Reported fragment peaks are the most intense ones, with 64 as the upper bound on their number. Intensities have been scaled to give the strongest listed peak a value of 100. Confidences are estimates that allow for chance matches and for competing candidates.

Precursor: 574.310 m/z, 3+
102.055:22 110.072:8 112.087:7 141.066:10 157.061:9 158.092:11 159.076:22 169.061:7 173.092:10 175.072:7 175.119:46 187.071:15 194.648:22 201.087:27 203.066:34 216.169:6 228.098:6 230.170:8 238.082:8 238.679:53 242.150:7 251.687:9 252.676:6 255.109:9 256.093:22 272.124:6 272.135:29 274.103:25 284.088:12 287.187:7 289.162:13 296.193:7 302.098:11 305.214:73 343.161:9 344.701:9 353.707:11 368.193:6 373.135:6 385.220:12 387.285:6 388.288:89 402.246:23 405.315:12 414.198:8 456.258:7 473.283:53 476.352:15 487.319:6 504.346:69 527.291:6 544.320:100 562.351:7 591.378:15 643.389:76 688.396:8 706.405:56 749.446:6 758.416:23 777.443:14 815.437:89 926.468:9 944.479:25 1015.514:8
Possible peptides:
  [TMTpro]-KASDAEGDVAALNR, probability 80%
  K[TMTpro]ASDAEGDVAALNR, probability 15%
Too few site-determining ions to place the modification firmly.
Taxon: Homo sapiens | Observed mass: 1719.908 Da
Annotation under the best match:
102.055 22 E immonium
110.072 8 ?
112.087 7 R-NH3 immonium
141.066 10 int(AS-H2O)
157.061 9 ?
158.092 11 y1-NH3
159.076 22 int(AS)
169.061 7 ?
173.092 10 int(AE-CO)
175.072 7 int(SD-CO)
175.119 46 y1
187.071 15 int(DA)
194.648 22 ?
201.087 27 int(AE)
203.066 34 int(SD)
216.169 6 ?
228.098 6 ?
230.170 8 ?
238.082 8 ?
238.679 53 ?
242.150 7 int(VAA)
251.687 9 ?
252.676 6 b2^2
255.109 9 ?
256.093 22 int(ASD-H2O)
272.124 6 int(GDV)
272.135 29 y2-NH3
274.103 25 int(ASD)
284.088 12 int(EGD-H2O)
287.187 7 b3-H2O^2
289.162 13 y2
296.193 7 b3^2
302.098 11 int(EGD)
305.214 73 tag ion
343.161 9 int(GDVA)
344.701 9 b4-H2O^2
353.707 11 b4^2
368.193 6 ?
373.135 6 int(DAEG)
385.220 12 y3-NH3
387.285 6 ?
388.288 89 ?
402.246 23 y3
405.315 12 a1
414.198 8 ?
456.258 7 y4-NH3
473.283 53 y4
476.352 15 a2
487.319 6 b2-NH3
504.346 69 b2
527.291 6 y5-NH3
544.320 100 y5
562.351 7 ?
591.378 15 b3
643.389 76 y6
688.396 8 b4-H2O
706.405 56 b4
749.446 6 a5
758.416 23 y7
777.443 14 b5
815.437 89 y8
926.468 9 y9-H2O
944.479 25 y9
1015.514 8 y10

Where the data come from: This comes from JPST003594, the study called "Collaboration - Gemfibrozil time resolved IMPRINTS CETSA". Organism: Homo sapiens. Time-resolved IMPRINTS-CETSA (thermal shift proteomics) study of PC3 prostate cancer cells treated with 1 mM gemfibrozil, to find proteins whose thermal stability changes over time after treatment. DMSO control and four treatment times (30 min, 2 h, 6 h, 12 h) in three biological replicates were TMT16-multiplexed per heating temperature and fractionated before LC-MS. Experimental condition: strain: PC3; fraction: 18. Enzyme: trypsin. MS2 spectra: HCD, acquired on Q Exactive.